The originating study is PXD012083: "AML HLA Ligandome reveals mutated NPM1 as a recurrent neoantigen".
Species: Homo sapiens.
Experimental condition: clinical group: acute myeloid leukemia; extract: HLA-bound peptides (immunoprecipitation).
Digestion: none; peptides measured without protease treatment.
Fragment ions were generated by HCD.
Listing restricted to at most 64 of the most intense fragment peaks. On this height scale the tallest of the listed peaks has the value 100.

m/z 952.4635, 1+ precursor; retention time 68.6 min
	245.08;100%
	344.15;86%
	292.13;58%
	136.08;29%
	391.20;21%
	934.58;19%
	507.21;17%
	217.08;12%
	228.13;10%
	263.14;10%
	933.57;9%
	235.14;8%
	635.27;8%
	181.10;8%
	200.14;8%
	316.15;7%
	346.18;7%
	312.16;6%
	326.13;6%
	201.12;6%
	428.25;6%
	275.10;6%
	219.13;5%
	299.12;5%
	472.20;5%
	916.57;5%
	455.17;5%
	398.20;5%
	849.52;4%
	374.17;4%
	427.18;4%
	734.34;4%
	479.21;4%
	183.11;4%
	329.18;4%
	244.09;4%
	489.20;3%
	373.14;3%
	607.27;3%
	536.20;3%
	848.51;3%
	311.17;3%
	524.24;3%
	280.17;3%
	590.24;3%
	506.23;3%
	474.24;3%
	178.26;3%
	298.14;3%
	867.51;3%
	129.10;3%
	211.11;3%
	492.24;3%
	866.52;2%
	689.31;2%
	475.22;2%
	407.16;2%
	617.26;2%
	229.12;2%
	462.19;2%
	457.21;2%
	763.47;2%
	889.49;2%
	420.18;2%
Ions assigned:
m/z 219.13: y2 +TV
m/z 245.08: b2 +DE
m/z 344.15: b3 +V
m/z 507.21: b4 +Y
m/z 635.27: b5 +Q
m/z 734.34: b6 +V
m/z 201.12: y2-H2O
m/z 428.25: y4-H2O
m/z 489.20: b4-H2O
m/z 617.26: b5-H2O
m/z 217.08: a2
m/z 316.15: a3
m/z 479.21: a4
m/z 607.27: a5
m/z 200.14: int. QV-CO
m/z 211.11: int. EV-H2O
m/z 228.13: int. QV
m/z 229.12: int. EV
m/z 235.14: int. VY-CO
m/z 263.14: int. VY
m/z 292.13: int. YQ
m/z 311.17: int. QVT-H2O
m/z 329.18: int. QVT
m/z 391.20: int. VYQ
m/z 492.24: int. YQVT
m/z 136.08: imm. Y
Candidate: DEVYQVTV
Match probability: 0.99
Lower-ranked matches: none
PTMs: none; Monoisotopic mass: 951.4549 Da; Precursor mass error: +1.4 ppm; Matched intensity: 72%; Protein's organism: Homo sapiens